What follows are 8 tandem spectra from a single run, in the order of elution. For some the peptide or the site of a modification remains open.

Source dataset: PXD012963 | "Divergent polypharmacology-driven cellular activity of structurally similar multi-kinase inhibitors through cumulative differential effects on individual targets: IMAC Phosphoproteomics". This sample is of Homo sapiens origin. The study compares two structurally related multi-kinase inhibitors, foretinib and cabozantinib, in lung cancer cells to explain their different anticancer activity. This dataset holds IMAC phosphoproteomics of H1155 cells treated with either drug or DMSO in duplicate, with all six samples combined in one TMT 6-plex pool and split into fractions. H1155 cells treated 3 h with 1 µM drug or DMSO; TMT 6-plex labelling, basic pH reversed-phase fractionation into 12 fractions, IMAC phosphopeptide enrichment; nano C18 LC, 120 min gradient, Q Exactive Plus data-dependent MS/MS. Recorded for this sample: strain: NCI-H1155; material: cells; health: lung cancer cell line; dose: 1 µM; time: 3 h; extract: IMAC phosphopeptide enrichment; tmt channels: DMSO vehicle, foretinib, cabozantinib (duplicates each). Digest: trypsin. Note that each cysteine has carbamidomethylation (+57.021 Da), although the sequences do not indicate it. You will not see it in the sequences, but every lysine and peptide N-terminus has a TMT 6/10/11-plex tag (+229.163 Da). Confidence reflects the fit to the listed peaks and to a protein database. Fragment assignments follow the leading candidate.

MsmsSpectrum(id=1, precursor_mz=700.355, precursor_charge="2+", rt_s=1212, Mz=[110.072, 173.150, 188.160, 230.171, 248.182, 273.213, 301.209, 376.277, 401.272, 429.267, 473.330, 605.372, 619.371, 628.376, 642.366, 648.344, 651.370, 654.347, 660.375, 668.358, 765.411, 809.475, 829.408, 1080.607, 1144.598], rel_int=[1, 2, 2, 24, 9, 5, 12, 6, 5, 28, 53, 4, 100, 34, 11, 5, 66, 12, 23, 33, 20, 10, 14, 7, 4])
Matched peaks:
- y1 +K, 376.277
- y2 +P, 473.330
- b1 +A, 301.209
- b2 +Q, 429.267
- b6-H3PO4, 829.408
- a1, 273.213
- a2, 401.272
- prec-H3PO4++, 651.370
- prec-CH4SO++, 668.358
- whole tag, 230.171
Peptide matches:
#1 AQPSM[+15.9949]S[+79.9663]PK [0.80]
#2 AQPS[+79.9663]M[+15.9949]SPK [0.15]
Species: Homo sapiens

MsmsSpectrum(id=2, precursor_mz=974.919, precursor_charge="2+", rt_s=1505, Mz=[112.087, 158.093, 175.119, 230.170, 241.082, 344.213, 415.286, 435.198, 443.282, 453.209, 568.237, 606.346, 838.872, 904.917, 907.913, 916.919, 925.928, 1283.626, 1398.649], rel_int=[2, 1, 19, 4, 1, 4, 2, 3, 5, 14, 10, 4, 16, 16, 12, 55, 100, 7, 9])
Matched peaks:
- y1 +R, 175.119
- y3 +YD, 453.209
- y4 +D, 568.237
- b1 +N, 344.213
- b2 +V, 443.282
- b3 +Y, 606.346
- y1-NH3, 158.093
- y3-H2O, 435.198
- b9-H3PO4, 1283.626
- b10-H3PO4, 1398.649
- b12-H3PO4++, 838.872
- a2, 415.286
- prec-H3PO4++, 925.928
- R-NH3 immonium, 112.087
- whole tag, 230.170
Peptide matches:
#1 NVYS[+79.9663]SSRYDDYDR [0.45]
#2 NVYSS[+79.9663]SRYDDYDR [0.30]
#3 NVYSSS[+79.9663]RYDDYDR [0.25]
Species: Homo sapiens

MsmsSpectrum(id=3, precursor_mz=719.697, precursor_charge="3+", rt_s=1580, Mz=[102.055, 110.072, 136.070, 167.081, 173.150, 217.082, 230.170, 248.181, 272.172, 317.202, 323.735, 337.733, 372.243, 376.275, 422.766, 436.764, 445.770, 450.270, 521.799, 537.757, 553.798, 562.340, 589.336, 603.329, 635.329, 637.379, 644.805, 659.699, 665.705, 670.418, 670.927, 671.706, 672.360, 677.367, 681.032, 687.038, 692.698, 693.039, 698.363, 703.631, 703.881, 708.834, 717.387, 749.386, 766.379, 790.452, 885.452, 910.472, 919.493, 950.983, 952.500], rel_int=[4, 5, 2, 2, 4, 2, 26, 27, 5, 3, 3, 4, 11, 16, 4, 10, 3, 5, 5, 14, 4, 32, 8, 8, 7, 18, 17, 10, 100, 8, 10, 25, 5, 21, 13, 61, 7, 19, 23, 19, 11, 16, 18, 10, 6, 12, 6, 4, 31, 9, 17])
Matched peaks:
- y1 +K, 376.275
- y3 +GE, 562.340
- y4 +D, 677.367
- y5 +I, 790.452
- b1 +S, 317.202
- b2++ +K, 337.733
- b3-H3PO4++, 372.243
- b4-H3PO4++, 436.764
- b6-H3PO4++, 553.798
- b7-H3PO4++, 635.329
- b9-H3PO4++, 749.386
- prec-H3PO4+++, 687.038
- prec-CH4SO+++, 698.363
- E immonium, 102.055
- whole tag, 230.170
Peptide matches:
#1 SKS[+79.9663]EM[+15.9949]SYIDGEK [0.90]
#2 SKSEM[+15.9949]S[+79.9663]YIDGEK [0.05]
Calculated monoisotopic mass: 2156.0681 Da | Species: Homo sapiens

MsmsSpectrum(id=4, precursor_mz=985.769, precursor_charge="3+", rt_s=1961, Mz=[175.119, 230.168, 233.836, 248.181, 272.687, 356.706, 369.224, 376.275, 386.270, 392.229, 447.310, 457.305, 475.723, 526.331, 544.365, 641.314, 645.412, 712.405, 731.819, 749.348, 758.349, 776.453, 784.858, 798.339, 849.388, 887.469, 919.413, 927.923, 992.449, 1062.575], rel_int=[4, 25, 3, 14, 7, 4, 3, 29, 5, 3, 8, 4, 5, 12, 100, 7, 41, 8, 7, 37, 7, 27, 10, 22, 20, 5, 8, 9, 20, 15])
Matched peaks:
- y1 +K, 376.275
- y2 +A, 447.310
- y3 +P, 544.365
- y3++, 272.687
- y4 +T, 645.412
- y5 +M, 776.453
- y8 +GTQ, 1062.575
- b1 +R, 386.270
- b2 +A, 457.305
- b3-H3PO4, 526.331
- b4-H3PO4, 712.405
- b4-H3PO4++, 356.706
- b5-H3PO4++, 392.229
- b6-H3PO4++, 475.723
- b12-H3PO4++, 798.339
- whole tag, 230.168
Peptide matches:
#1 RAS[+79.9663]WAS[+79.9663]ENGETDAEGTQMTPAK [0.90]
#2 RAS[+79.9663]WASENGET[+79.9663]DAEGTQMTPAK [0.05]
Calculated monoisotopic mass: 2954.2924 Da | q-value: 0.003 | Species: Homo sapiens

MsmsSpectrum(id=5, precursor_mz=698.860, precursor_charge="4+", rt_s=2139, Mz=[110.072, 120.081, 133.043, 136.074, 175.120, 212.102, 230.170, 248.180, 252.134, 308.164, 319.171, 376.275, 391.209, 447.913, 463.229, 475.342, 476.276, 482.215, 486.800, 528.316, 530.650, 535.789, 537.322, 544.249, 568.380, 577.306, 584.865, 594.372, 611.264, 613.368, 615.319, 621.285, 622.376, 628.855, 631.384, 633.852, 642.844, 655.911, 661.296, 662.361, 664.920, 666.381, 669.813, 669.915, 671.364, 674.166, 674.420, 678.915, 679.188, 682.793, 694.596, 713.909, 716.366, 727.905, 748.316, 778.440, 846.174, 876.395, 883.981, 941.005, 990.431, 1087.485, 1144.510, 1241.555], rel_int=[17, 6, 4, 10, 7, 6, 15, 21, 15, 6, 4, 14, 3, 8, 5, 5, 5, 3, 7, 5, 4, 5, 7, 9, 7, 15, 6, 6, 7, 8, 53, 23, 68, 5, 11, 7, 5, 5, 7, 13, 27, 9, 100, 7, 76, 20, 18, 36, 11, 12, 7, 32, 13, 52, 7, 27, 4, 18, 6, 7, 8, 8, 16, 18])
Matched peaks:
- y1 +R, 175.120
- y3 +GS, 319.171
- y6 +PAQ, 615.319
- y6++, 308.164
- y7 +T, 716.366
- y8 +C, 876.395
- y9 +N, 990.431
- y10 +P, 1087.485
- y10++, 544.249
- y11 +G, 1144.510
- y12 +P, 1241.555
- y12++, 621.285
- y13++ +P, 669.813
- b7++, 535.789
- b8+++ +T, 391.209
- b10++ +LG, 671.364
- b10+++, 447.913
- b11++ +I, 727.905
- y13-NH3++, 661.296
- b3-H3PO4, 568.380
- b7-H3PO4++, 486.800
- b8-H3PO4++, 537.322
- b8-H2O++, 577.306
- b9-H2O++, 633.852
- b10-H3PO4++, 622.376
- b10-H2O++, 662.361
- b11-H3PO4++, 678.915
- prec-NH3++++, 694.596
- int PN, 212.102
- int PPG, 252.134
- int PPGPN, 463.229
- H immonium, 110.072
- C(cam) immonium, 133.043
- whole tag, 230.170
Peptide matches:
#1 RLS[+79.9663]GPLHTLGIPPGPNCTPAQGSR [0.99]
Calculated monoisotopic mass: 2791.4156 Da | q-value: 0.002 | Species: Homo sapiens

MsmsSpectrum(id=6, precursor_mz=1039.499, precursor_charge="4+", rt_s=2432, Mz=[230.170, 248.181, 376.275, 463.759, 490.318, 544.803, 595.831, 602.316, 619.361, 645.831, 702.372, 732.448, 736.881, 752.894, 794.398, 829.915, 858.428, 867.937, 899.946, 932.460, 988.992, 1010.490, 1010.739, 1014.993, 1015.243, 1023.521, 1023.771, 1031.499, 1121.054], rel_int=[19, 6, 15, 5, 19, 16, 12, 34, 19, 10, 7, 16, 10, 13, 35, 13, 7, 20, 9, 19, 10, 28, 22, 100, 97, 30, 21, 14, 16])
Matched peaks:
- y1 +K, 376.275
- y4 +EAR, 732.448
- y8++, 595.831
- y11++ +AQD, 752.894
- y13++ +TE, 867.937
- y14++ +E, 932.460
- y15++ +I, 988.992
- y17++ +YT, 1121.054
- b5++, 544.803
- b6++ +D, 602.316
- b7++ +S, 645.831
- b8++ +L, 702.372
- b9-H3PO4++, 736.881
- b10-H3PO4++, 794.398
- b11-H3PO4++, 829.915
- b12-H3PO4++, 858.428
- whole tag, 230.170
Peptide matches:
#1 KQEEDDSLS[+79.9663]DAGTYTIETEAQDTEVEEARK [0.95]
Calculated monoisotopic mass: 4153.9673 Da | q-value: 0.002 | Species: Homo sapiens

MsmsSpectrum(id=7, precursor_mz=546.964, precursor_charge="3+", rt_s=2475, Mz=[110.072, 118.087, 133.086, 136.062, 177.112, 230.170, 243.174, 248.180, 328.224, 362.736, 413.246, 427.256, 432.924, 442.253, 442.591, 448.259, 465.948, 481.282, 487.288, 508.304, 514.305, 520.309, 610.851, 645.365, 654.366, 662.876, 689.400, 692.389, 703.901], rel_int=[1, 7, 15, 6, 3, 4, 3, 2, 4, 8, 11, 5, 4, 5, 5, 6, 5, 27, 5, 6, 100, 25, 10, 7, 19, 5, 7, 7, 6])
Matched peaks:
- y1 +V, 118.087
- b2++ +VR, 243.174
- b4++ +LG, 328.224
- b8++, 610.851
- b5-H3PO4++, 362.736
- b6-H3PO4++, 427.256
- b10-H3PO4++, 662.876
- prec-H3PO4+++, 514.305
- whole tag, 230.170
Peptide matches:
#1 VRLGS[+79.9663]EIRDSVV [0.95]
Calculated monoisotopic mass: 1637.8705 Da | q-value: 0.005 | Species: Homo sapiens

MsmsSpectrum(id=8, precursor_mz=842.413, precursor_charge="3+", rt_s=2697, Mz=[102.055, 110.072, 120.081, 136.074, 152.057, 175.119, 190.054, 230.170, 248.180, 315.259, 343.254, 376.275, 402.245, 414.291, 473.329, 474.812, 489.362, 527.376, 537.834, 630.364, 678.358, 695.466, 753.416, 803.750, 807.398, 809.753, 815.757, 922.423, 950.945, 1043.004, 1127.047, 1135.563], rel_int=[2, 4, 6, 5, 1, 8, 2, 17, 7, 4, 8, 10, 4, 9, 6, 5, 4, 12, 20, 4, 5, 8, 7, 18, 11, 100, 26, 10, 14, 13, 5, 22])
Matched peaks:
- y1 +R, 175.119
- y3 +NL, 402.245
- y5 +FE, 678.358
- y6 +E, 807.398
- y7 +D, 922.423
- b1 +I, 343.254
- b2 +A, 414.291
- b3 +L, 527.376
- b5 +PA, 695.466
- b7++ +PR, 474.812
- y18-H3PO4++, 950.945
- y20-H3PO4++, 1043.004
- b9-H3PO4++, 537.834
- b14-H3PO4++, 753.416
- a1, 315.259
- prec-H3PO4+++, 809.753
- E immonium, 102.055
- F immonium, 120.081
- whole tag, 230.170
Peptide matches:
#1 IALPAPRGS[+79.9663]GTASDDEFENLR [0.80]
#2 IALPAPRGSGTAS[+79.9663]DDEFENLR [0.10]
#3 IALPAPRGSGT[+79.9663]ASDDEFENLR [0.05]
Species: Homo sapiens